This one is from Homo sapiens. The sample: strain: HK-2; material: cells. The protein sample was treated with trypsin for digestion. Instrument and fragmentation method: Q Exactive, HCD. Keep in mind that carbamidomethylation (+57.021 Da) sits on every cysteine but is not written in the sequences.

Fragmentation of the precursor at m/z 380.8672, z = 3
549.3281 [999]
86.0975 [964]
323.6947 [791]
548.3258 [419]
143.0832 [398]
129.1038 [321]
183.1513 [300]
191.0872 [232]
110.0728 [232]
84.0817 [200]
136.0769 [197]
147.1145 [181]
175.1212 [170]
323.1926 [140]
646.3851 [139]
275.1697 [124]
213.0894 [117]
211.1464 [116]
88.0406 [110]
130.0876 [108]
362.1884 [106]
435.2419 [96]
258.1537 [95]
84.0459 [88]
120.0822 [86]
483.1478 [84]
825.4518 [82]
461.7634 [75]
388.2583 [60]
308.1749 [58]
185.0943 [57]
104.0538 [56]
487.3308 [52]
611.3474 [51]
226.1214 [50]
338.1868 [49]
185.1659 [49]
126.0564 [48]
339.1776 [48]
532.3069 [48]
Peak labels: 84.0817 = imm. K-NH3; 86.0975 = imm. L/I; 88.0406 = imm. D; 104.0538 = imm. M; 110.0728 = imm. H; 129.1038 = y1-H2O; 130.0876 = y1-NH3; 147.1145 = y1; 323.1926 = b6++; 338.1868 = b3; 435.2419 = b4; 548.3258 = b5
Interpretation: IHSPIPDM[Oxidation]SK - 98%
Precursor mass error: +13.4 ppm | Explained intensity: 38% | Backbone bonds with an ion: 5 of 9 | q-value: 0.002 | Order not fixed by the main ion series: I1-S3, D7-S9